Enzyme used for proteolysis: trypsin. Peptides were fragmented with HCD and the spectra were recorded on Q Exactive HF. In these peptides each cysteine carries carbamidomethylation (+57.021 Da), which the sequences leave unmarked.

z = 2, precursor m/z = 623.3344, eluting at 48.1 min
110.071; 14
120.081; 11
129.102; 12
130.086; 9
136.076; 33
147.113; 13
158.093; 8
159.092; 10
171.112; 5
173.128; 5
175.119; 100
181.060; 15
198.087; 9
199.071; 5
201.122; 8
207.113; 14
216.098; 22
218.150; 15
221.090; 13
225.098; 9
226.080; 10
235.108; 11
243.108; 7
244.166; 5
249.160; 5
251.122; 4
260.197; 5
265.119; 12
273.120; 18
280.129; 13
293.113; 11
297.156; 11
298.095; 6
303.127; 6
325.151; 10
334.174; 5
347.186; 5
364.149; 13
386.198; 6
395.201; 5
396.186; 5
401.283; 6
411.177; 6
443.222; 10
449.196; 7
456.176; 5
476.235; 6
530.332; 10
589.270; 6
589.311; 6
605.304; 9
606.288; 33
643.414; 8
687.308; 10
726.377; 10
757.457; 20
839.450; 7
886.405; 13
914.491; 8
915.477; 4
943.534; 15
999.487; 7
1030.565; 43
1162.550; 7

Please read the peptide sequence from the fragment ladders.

Since the precursor at m/z 623.3344 has charge 2+, its neutral mass is 1244.654 Da.

The y ions, taken from the C-terminus, build up from water plus a proton (19.018):
y1 175.119: +156.101 = R
y3 401.283: +226.164 = a gap consistent with L/I + L/I
y4 530.332: +129.049 = E
y5 643.414: +113.082 = L/I
y6 757.457: +114.043 = N
y7 943.534: +186.077 = W
y8 1030.565: +87.031 = S
Last y -> MH+ (whole peptide): 215.10 = a gap that could be N + T, or Q + S

The b ions, taken from the N-terminus, build up from a proton (1.007):
b2 216.098: +215.091 = a gap that could be N + T, or Q + S
b3 303.127: +87.029 = S

These singly charged ions give only part of the sequence: (215.091 Da)SWNLE(226.164 Da)R. Mass does not tell L from I, so L stands for either.

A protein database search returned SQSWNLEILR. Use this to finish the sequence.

- SQ: calculated 215.091, observed 215.091
- IL: calculated 226.168, observed 226.164
Calculated mass 1244.651 Da; observed 1244.654 Da.

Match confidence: 99%
Marked peaks:
158.093 → y1-NH3
159.092 → immonium W
175.119 → y1
198.087 → b2-H2O
199.071 → b2-NH3
216.098 → b2
303.127 → b3
401.283 → y3
530.332 → y4
643.414 → y5
757.457 → y6
943.534 → y7
1030.565 → y8